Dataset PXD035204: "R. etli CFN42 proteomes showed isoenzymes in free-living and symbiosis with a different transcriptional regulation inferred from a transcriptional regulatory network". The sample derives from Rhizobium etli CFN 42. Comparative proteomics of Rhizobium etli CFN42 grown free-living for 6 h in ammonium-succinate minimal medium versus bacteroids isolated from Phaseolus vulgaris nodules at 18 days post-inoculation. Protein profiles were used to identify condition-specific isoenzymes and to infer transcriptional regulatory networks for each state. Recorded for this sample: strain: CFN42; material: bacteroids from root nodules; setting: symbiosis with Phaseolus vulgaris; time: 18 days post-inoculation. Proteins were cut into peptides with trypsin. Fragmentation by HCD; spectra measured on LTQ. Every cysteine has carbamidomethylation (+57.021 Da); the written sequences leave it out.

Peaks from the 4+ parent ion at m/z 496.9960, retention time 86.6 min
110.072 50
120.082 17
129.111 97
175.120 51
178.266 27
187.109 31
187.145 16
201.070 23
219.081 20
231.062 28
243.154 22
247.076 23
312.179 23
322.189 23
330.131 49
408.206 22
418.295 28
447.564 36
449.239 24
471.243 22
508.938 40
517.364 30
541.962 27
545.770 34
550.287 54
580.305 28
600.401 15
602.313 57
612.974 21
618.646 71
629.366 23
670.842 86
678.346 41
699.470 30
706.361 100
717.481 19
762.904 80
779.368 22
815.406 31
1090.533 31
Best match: MDDVLAHLFQHQTHHR (secure)
PTMs: none | Calculated mass: 1983.9486 Da | Explained intensity: 73% | Protein's organism: Rhizobium etli | Neutral mass: 1983.955 Da | Order taken from the database: F9-Q10
Assignments: 110.072 [imm H]; 120.082 [imm F]; 175.120 [y1]; 219.081 [a2]; 231.062 [int DD]; 247.076 [b2]; 312.179 [y2]; 322.189 [int LAH]; 330.131 [int DDV]; 408.206 [y6²⁺]; 447.564 [y10³⁺]; 449.239 [y3]; 471.243 [y11³⁺]; 508.938 [y12³⁺]; 541.962 [y13³⁺]; 545.770 [y8²⁺]; 550.287 [y4]; 580.305 [y14³⁺]; 602.313 [y9²⁺]; 618.646 [y15³⁺]; 670.842 [y10²⁺]; 678.346 [y5]; 706.361 [y11²⁺]; 762.904 [y12²⁺]; 815.406 [y6]; 1090.533 [y8]